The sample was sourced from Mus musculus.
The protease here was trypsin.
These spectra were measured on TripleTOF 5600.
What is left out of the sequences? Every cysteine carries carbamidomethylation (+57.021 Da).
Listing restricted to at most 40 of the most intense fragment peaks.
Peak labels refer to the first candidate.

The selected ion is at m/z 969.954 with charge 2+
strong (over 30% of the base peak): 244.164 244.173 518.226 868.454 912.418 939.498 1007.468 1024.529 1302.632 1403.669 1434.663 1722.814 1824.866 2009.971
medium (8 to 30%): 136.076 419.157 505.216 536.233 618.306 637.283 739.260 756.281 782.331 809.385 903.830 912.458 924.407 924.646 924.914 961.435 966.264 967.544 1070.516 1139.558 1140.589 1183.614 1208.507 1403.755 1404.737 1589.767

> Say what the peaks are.
y4 505.216
y5 +I 618.306
y7 +HL 868.454
y8 +A 939.498
y9 +M 1070.516
y10 +L 1183.614
y14 1722.814
b6 756.281
b10 1208.507
b12 +LI 1434.663
b6-NH3 739.260
p-NH3^2+ 961.435
imm Y 136.076

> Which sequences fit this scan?
TDYDNFLMAHLINEKD
Match confidence: confident, 99%